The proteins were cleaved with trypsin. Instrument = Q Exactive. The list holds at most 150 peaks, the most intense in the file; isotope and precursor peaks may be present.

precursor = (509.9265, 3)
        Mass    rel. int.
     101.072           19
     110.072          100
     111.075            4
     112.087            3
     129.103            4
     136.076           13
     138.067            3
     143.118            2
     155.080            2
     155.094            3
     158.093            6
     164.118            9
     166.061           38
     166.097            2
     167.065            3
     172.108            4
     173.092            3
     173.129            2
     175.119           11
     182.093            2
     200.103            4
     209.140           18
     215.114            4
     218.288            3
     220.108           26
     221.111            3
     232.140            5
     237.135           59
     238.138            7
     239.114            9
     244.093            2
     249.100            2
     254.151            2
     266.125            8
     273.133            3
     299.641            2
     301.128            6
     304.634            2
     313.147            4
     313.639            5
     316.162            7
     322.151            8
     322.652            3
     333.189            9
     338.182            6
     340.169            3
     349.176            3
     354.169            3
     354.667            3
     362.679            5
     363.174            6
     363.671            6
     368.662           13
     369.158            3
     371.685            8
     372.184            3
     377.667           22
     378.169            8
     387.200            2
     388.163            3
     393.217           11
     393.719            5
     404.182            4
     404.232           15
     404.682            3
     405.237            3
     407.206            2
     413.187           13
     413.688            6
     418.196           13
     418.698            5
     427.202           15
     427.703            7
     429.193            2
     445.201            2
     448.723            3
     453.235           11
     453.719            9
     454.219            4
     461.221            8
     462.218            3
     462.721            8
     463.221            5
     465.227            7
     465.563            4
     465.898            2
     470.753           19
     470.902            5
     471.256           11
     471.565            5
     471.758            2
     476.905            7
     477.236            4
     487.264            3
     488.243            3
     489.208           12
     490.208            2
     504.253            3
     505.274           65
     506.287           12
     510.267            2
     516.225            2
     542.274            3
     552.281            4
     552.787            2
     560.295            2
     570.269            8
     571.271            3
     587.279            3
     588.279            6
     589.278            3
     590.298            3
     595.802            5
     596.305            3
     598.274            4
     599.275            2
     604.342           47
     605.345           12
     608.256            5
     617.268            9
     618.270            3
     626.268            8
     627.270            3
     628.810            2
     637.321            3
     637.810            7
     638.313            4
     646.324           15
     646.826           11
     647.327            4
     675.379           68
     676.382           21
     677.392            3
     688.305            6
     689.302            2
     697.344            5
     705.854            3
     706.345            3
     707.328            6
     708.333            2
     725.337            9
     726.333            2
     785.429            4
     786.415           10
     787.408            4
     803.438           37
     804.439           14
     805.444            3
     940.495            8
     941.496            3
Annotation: 101.072 [Q immonium] | 110.072 [H immonium] | 111.075 [H immonium+i] | 112.087 [R-NH3 immonium] | 136.076 [Y immonium] | 155.080 [internal TA-H2O] | 158.093 [y1-NH3] | 172.108 [internal QA-CO] | 173.092 [internal TA] | 175.119 [y1] | 200.103 [internal QA] | 209.140 [a2] | 215.114 [y2-NH3] | 232.140 [y2] | 237.135 [b2] | 238.138 [b2+i] | 239.114 [internal HT] | 266.125 [internal HQ] | 273.133 [internal YH-CO] | 301.128 [internal YH] | 316.162 [y3-NH3] | 333.189 [y3] | 338.182 [b3] | 354.169 [b6-H2O(2+)] | 363.174 [b6(2+)] | 387.200 [y4-NH3] | 388.163 [internal SYH] | 393.217 [y8-H2O(2+)] | 393.719 [y8-H2O(2+)+i] | 407.206 [b4-H2O] | 418.196 [b7-H2O(2+)] | 418.698 [b7-H2O(2+)+i] | 427.202 [b7(2+)] | 427.703 [b7(2+)+i] | 453.719 [b8-H2O(2+)] | 454.219 [b8-H2O(2+)+i] | 462.721 [b8(2+)] | 463.221 [b8(2+)+i] | 470.753 [y9(2+)] | 471.256 [y9(2+)+i] | 471.758 [y9(2+)+2i] | 476.905 [y13(3+)] | 477.236 [y13(3+)+i] | 487.264 [y5-H2O] | 488.243 [y5-NH3] | 489.208 [internal HTSY] | 490.208 [internal HTSY+i] | 504.253 [parent-NH3(3+)] | 505.274 [y5] | 516.225 [internal SYHQ] | 552.281 [y10(2+)] | 552.787 [y10(2+)+i] | 570.269 [b5-H2O] | 571.271 [b5-H2O+i] | 588.279 [b5] | 589.278 [b5+i] | 595.802 [y11(2+)] | 596.305 [y11(2+)+i] | 604.342 [y6] | 605.345 [y6+i] | 637.321 [y12-H2O(2+)] | 637.810 [y12-NH3(2+)] | 638.313 [y12-NH3(2+)+i] | 646.324 [y12(2+)] | 646.826 [y12(2+)+i] | 647.327 [y12(2+)+2i] | 675.379 [y7] | 676.382 [y7+i] | 697.344 [a6] | 705.854 [y13-H2O(2+)] | 706.345 [y13-NH3(2+)] | 707.328 [b6-H2O] | 708.333 [b6-H2O+i] | 725.337 [b6] | 785.429 [y8-H2O] | 786.415 [y8-NH3] | 803.438 [y8] | 804.439 [y8+i] | 805.444 [y8+2i] | 940.495 [y9] | 941.496 [y9+i]
Interpretation: VHTSYHQAVTATGR
Match probability: 99%
Modified residues: none; Error: -0.9 ppm; Residues whose order the peaks leave open: T10-A11